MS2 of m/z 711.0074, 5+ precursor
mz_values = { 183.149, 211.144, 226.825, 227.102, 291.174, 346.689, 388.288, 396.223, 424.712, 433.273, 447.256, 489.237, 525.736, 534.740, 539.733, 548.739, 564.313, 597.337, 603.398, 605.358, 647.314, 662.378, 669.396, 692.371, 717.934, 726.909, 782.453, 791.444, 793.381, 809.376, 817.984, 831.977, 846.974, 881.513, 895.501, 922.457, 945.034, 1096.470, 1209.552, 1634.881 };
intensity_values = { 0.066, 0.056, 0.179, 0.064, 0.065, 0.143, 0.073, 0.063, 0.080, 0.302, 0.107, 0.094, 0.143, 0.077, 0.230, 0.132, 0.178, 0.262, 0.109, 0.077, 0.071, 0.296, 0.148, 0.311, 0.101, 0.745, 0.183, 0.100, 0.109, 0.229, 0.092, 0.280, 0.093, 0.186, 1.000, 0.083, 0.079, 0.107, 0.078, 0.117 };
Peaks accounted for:
y8²⁺: 603.398
y10²⁺ +ND: 717.934
y11²⁺ +E: 782.453
y12²⁺ +E: 846.974
y13²⁺ +P: 895.501
y13³⁺: 597.337
y14²⁺ +V: 945.034
b1 +[+304.2071]-Q: 433.273
b2 +M: 564.313
b3 +Q: 692.371
b4 +V: 791.444
b7²⁺ +GGK[+304.2071]: 669.396
b8²⁺ +D: 726.909
b10²⁺ +PL: 831.977
b11²⁺ +V: 881.513
internal PL-CO: 183.149
internal PL: 211.144
internal PE: 227.102
internal GK[+304.2071]D: 605.358
internal NDK[+304.2071]: 662.378
Putative peptide: [+304.2071]-QMQVGGK[+304.2071]DPLVPEENDK[+304.2071]TTVIALR
Posterior probability: 0.99
Other contenders: none found
Modified residues: a TMTpro tag on the N-terminus, a TMTpro tag on K7 and a TMTpro tag on K17
Chemical formula: C137[13C]21H267N35[15N]6O47S
Calculated mass: 3550.0010 Da
Mass error: -0.1 ppm
Explained intensity: 67%
Backbone bonds with an ion: 12 of 23
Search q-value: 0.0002
Neutral mass: 3550.001 Da
Residues the ladder does not order: G5-K7, P9-L10, N15-D16, K17-R24

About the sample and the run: Cleaved with trypsin. Instrument | Orbitrap Fusion Lumos.